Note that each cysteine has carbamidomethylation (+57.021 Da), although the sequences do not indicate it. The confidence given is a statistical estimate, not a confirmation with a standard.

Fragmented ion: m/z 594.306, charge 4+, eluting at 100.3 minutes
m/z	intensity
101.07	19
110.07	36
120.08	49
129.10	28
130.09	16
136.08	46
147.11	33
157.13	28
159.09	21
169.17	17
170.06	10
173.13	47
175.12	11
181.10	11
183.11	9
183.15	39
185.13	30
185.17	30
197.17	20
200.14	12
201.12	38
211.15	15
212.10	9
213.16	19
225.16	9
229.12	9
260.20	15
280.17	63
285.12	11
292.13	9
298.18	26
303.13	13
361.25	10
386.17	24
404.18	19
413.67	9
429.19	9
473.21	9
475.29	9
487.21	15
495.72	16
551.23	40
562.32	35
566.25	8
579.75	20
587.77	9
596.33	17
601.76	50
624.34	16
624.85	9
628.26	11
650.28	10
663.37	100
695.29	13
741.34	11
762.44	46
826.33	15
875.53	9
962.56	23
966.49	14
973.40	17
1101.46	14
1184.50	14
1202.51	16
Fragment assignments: {"147.11": "y1 +K", "260.20": "y2 +I", "361.25": "y3 +T", "475.29": "y4 +N", "562.32": "y5 +S", "663.37": "y6 +T", "762.44": "y7 +V", "875.53": "y8 +L", "962.56": "y9 +S", "292.13": "b2 +YQ", "429.19": "b3 +H", "566.25": "b4 +H", "695.29": "b5 +E", "826.33": "b6 +M", "413.67": "b6++", "973.40": "b7 +F", "487.21": "b7++", "1101.46": "b8 +Q", "551.23": "b8++", "1202.51": "b9 +T", "601.76": "b9++", "650.28": "b10++ +P", "129.10": "y1-H2O", "130.09": "y1-NH3", "1184.50": "b9-H2O", "741.34": "b12-H2O++", "173.13": "int. IS-CO", "183.11": "int. IS-H2O", "183.15": "int. PI-CO", "185.17": "int. LV-CO", "201.12": "int. IS", "211.15": "int. PI", "213.16": "int. LV", "280.17": "int. PIS-H2O", "285.12": "int. TSN-H2O", "298.18": "int. PIS", "303.13": "int. TSN", "404.18": "int. TSNT", "101.07": "Q immonium", "110.07": "H immonium", "120.08": "F immonium", "136.08": "Y immonium"}
Assignment: YQHHEMFQTPISLVTSNTIK
Probability correct: 0.99
Close rivals: -
Elemental formula: C106H164N28O32S
Calculated monoisotopic mass: 2373.1787 Da
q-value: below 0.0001
Neutral mass: 2373.195 Da
Residues the ladder does not order: Y1-Q2

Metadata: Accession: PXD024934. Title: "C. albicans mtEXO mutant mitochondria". This sample is of Candida albicans origin. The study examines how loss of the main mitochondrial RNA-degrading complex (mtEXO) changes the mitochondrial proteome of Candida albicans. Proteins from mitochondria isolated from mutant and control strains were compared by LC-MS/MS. The peptides result from digestion with trypsin. Peptides were fragmented with HCD and the spectra were recorded on LTQ Orbitrap Elite.